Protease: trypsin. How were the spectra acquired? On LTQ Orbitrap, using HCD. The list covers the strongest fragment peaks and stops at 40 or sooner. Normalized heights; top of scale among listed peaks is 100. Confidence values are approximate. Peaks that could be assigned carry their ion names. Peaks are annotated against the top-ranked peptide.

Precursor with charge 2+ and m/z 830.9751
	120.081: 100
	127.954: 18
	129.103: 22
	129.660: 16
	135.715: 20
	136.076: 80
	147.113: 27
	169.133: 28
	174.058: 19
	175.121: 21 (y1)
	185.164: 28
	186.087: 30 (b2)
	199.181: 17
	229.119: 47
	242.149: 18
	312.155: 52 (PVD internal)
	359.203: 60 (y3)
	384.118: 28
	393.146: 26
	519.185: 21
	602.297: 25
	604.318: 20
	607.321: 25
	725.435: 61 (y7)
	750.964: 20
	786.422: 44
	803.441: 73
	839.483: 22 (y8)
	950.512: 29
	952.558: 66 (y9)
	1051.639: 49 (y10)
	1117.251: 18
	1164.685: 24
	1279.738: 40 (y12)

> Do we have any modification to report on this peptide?
No modification to report.

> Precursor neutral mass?
1659.936 Da, found by subtracting 1.00728 from the m/z and multiplying the difference by 2.

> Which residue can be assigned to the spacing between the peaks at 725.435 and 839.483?
Gap 114.048: asparagine (N), residue mass 114.043.

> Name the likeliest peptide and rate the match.
GQPVDIVLNPLGVPSR
Match confidence: very high, 99%
Close rivals: none

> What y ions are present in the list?
y1, y3, y7, y8, y9, y10 and y12.

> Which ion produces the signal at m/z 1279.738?
m/z 1279.738 is identified as y12, representing the last 12 residues (DIVLNPLGVPSR), charge 1+.

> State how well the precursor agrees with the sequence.
Expected m/z 830.9727; deviation +2.9 ppm.